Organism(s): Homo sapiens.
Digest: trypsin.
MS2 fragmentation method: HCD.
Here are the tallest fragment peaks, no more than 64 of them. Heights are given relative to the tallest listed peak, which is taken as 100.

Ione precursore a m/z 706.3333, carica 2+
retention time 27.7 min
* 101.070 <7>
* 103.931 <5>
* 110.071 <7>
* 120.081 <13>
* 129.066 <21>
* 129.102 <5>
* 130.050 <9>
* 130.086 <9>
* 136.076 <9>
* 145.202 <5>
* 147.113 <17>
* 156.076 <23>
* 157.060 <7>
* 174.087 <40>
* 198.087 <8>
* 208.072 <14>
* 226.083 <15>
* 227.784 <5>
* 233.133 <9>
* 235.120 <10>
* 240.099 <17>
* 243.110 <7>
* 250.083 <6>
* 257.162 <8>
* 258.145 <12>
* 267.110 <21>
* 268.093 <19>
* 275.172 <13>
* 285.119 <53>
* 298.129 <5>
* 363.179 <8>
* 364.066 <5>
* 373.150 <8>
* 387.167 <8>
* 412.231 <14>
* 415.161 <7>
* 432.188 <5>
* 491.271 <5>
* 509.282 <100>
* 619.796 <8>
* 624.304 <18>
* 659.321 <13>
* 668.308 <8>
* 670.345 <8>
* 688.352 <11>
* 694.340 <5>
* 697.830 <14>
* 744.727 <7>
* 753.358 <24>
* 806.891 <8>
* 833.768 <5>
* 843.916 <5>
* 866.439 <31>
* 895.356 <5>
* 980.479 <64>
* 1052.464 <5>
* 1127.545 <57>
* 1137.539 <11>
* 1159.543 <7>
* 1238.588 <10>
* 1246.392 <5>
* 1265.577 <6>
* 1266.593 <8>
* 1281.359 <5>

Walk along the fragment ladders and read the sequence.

The neutral mass calculated from the precursor m/z 706.3333 and charge 2+ is 1410.652 Da.

y ions in order from the C-terminus, measured from water plus a proton (19.018):
y1 147.113: +128.095 = K
y2 275.172: +128.059 = Q
y3 412.231: +137.059 = H
y4 509.282: +97.051 = P
y5 624.304: +115.022 = D
y6 753.358: +129.054 = E
y7 866.439: +113.081 = L/I
y8 980.479: +114.040 = N
y9 1127.545: +147.066 = F
End of the y ladder to MH+: 284.11 = perhaps F + H (order unknown)

Stepping through the b ions from the N-terminus, beginning from a proton (1.007):
b1 157.060: +156.053 = N with the terminal +42.01
b2 285.119: +128.059 = Q
b3 432.188: +147.069 = F
b5 659.321: +227.133 = perhaps A + R, or L/I + N, or Q + V (order unknown)
b? 1265.577: +606.256 = residues not identified by this step
Step from the last b ion to MH+ less water: 128.07 = K

It matches [Acetyl]-NQFNLEDPHQK, which is 1410.653 Da by calculation. These steps cannot tell L from I.

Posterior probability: 99%
Fragment ions:
| m/z | ion |
|---|---|
| 147.113 | y1 |
| 275.172 | y2 |
| 412.231 | y3 |
| 509.282 | y4 |
| 624.304 | y5 |
| 753.358 | y6 |
| 866.439 | y7 |
| 980.479 | y8 |
| 1127.545 | y9 |
| 157.060 | b1 |
| 285.119 | b2 |
| 432.188 | b3 |
| 659.321 | b5 |
| 1265.577 | b10 |
| 129.102 | y1-H2O |
| 130.086 | y1-NH3 |
| 257.162 | y2-H2O |
| 258.145 | y2-NH3 |
| 491.271 | y4-H2O |
| 1238.588 | y10-NH3 |
| 619.796 | y10-NH3++ |
| 267.110 | b2-H2O |
| 268.093 | b2-NH3 |
| 415.161 | b3-NH3 |
| 129.066 | a1 |
| 697.830 | parent-NH3++ |
| 235.120 | internal PH |
| 363.179 | internal PHQ |
| 101.070 | Q immonium |
| 110.071 | H immonium |
| 120.081 | F immonium |